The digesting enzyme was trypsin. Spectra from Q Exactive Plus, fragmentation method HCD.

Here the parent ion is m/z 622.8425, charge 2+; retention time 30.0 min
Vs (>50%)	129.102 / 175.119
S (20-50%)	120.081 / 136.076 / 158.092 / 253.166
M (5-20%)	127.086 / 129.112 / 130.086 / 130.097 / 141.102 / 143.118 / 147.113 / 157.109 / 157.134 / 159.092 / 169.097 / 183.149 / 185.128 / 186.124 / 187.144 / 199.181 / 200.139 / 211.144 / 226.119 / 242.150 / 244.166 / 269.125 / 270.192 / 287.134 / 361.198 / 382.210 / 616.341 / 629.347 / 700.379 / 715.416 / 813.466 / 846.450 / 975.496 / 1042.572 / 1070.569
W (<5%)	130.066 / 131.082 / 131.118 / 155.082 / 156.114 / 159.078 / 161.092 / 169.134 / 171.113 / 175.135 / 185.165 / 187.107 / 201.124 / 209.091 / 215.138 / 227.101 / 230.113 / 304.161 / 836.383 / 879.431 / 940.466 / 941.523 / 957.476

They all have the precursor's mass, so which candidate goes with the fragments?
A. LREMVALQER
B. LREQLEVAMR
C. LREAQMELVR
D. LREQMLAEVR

The answer is LREMVALQER, option A. Counting the matched b and y ions gives 12 for A, 5 for B, 5 for C and 5 for D.

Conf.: firm
Peak assignments: {"129.112": "immonium R", "143.118": "int(VA-CO)", "157.109": "y_1-H2O", "157.134": "int(AL-CO)", "158.092": "y_1-NH3", "171.113": "int(VA)", "175.119": "y_1", "185.128": "int(AL)", "242.150": "int(LQ)", "253.166": "b_2-NH3", "270.192": "b_2", "287.134": "y_2-NH3", "304.161": "y_2", "382.210": "b_3-NH3", "616.341": "y_5", "629.347": "b_5", "700.379": "b_6", "715.416": "y_6", "813.466": "b_7", "846.450": "y_7", "941.523": "b_8", "957.476": "y_8-H2O", "975.496": "y_8", "1042.572": "a_9", "1070.569": "b_9"}